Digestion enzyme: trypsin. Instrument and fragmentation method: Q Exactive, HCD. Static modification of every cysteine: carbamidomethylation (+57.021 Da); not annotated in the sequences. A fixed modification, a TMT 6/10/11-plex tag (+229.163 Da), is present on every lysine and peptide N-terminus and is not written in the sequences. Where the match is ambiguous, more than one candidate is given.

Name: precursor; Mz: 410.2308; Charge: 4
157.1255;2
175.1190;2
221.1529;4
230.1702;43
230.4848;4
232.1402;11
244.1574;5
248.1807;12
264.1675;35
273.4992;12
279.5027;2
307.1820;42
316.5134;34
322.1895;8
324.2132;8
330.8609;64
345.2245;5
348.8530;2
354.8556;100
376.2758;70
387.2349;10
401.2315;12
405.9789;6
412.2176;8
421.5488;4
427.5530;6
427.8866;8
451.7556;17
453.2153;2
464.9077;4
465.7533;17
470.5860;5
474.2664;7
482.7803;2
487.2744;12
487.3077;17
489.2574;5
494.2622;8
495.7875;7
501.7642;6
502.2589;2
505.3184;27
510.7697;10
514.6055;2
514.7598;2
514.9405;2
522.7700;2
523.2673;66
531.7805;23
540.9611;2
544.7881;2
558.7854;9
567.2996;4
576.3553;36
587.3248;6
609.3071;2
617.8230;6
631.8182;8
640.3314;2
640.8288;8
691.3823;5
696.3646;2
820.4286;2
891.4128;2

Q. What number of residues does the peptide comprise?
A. Length: 9 residues.

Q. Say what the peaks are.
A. 376.28 -> y1 +K; 505.32 -> y2 +E; 576.36 -> y3 +A; 691.38 -> y4 +D; 820.43 -> y5 +E; 345.22 -> b3++ +FRR; 230.48 -> b3+++; 273.50 -> b4+++ +E; 474.27 -> b5++ +E; 316.51 -> b5+++; 531.78 -> b6++ +D; 354.86 -> b6+++; 567.30 -> b7++ +A; 631.82 -> b8++ +E; 421.55 -> b8+++; 487.31 -> y2-H2O; 244.16 -> y2-H2O++; 401.23 -> b4-NH3++; 465.75 -> b5-NH3++; 522.77 -> b6-H2O++; 523.27 -> b6-NH3++; 558.79 -> b7-NH3++; 230.17 -> whole tag

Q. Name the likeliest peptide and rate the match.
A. FRREEDAEK
P(correct): 98%

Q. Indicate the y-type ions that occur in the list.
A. y1, y2, y3, y4 and y5.

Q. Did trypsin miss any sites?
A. 2 skipped, after R2 and R3.

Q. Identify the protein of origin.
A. Splicing factor U2AF 35 kDa subunit (U2AF1, Q01081), residues 117 to 125.

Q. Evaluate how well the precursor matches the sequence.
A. m/z (calc) = 410.2307; error = +0.1 ppm.